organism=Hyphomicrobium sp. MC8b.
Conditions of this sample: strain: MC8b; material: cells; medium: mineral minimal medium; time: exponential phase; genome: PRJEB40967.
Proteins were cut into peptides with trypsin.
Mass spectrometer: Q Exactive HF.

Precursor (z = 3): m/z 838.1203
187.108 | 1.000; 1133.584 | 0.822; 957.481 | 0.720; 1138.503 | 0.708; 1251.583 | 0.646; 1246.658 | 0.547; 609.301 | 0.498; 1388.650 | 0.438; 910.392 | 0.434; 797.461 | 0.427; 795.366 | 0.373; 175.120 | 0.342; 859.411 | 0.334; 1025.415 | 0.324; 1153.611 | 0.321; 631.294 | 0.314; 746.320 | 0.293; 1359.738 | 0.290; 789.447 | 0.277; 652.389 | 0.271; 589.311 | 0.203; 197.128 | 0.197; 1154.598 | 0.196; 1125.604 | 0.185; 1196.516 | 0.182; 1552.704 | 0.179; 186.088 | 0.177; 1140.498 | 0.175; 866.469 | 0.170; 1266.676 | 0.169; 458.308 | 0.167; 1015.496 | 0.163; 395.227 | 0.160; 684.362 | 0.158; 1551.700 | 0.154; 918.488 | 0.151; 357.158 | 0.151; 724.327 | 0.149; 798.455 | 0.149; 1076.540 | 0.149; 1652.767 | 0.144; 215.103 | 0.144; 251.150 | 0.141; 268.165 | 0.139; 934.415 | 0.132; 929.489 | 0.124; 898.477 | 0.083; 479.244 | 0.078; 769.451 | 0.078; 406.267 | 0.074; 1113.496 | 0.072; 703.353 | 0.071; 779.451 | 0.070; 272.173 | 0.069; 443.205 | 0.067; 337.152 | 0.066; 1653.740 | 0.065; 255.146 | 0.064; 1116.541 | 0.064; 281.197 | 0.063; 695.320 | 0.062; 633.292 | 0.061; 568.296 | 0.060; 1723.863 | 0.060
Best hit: ELRDGLIC(+57.02)PVLIGSAEHGHGILR 99%
PTMs: carbamidomethylation on C8; Precursor mass error: +0.4 ppm; Bonds covered: 12 of 22; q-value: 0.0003; Residues whose order the peaks leave open: E1-L6, P9-V10, S14-A15, G18-H19, G20-L22
Matched peaks:
mz,ion
175.120,y1
357.158,internal C(+57.02)PV
395.227,y7(2+)
458.308,y4
479.244,b8(2+)
568.296,b10-18(2+)
652.389,y6
684.362,b6
769.451,a7
779.451,b7-18
789.447,y7
797.461,b7
918.488,y8
929.489,a8
957.481,b8
1076.540,y10
1116.541,y11-17
1125.604,a10
1133.584,y11
1153.611,b10
1246.658,y12
1266.676,b11
1359.738,y13